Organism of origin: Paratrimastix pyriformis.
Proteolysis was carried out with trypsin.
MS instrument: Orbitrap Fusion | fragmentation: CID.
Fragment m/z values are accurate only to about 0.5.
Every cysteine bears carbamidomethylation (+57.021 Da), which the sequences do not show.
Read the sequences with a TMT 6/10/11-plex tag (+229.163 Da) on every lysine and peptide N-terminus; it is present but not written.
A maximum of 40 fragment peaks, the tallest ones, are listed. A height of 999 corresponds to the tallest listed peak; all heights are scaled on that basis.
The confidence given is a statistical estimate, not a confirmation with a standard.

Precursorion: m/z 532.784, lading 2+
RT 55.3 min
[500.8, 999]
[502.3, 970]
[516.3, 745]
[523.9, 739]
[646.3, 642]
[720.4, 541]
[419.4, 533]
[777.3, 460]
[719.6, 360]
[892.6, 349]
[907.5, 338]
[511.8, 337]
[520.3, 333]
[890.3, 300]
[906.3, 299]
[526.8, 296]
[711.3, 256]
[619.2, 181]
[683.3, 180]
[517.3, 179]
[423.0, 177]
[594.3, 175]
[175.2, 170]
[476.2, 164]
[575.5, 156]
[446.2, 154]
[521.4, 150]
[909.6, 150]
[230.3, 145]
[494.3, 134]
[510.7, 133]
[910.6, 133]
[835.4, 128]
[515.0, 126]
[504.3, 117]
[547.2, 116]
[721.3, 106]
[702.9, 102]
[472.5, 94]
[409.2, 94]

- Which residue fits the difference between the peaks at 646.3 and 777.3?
  The residue matching the gap of 131.0 is methionine (M), residue mass 131.0.

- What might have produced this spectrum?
  SEAEMLR (confidence 90%)

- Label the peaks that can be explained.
  y1	175.2
y3	419.4
b2	446.2
precursor-H2O 2+	523.9
y5	619.2
b4	646.3
b5	777.3
b6	890.3

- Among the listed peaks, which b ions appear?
  b2, b4, b5 and b6.

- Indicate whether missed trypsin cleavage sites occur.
  Missed sites: 0.